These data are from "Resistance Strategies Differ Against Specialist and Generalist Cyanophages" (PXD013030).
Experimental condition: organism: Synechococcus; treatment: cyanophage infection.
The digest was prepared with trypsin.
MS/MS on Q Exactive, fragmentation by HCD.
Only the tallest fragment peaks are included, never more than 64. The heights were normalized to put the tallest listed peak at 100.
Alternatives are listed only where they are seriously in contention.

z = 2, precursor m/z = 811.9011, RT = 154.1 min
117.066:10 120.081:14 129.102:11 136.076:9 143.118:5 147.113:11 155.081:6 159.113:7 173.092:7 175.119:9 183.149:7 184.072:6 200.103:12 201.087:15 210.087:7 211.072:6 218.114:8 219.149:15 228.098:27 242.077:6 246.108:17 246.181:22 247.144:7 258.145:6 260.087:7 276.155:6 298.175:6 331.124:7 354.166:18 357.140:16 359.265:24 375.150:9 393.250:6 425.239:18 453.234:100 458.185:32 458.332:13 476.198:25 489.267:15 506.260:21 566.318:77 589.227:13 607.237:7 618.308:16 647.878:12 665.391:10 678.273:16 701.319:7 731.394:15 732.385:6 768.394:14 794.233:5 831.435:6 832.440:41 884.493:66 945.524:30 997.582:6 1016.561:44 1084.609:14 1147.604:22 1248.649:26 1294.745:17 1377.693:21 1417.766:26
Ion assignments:
mz,ion
147.113,y1
276.155,y2
489.267,y4
618.308,y5
731.394,y6
832.440,y7
945.524,y8
1016.561,y9
1147.604,y10
1248.649,y11
1377.693,y12
246.108,b2
375.150,b3
476.198,b4
607.237,b5
678.273,b6
129.102,y1-H2O
258.145,y2-H2O
228.098,b2-H2O
357.140,b3-H2O
458.185,b4-H2O
589.227,b5-H2O
117.066,a1
218.114,a2
Candidate sequences:
* (+57.02)-STETMALTLENVEK - favoured, 70%
Observed mass: 1621.788 Da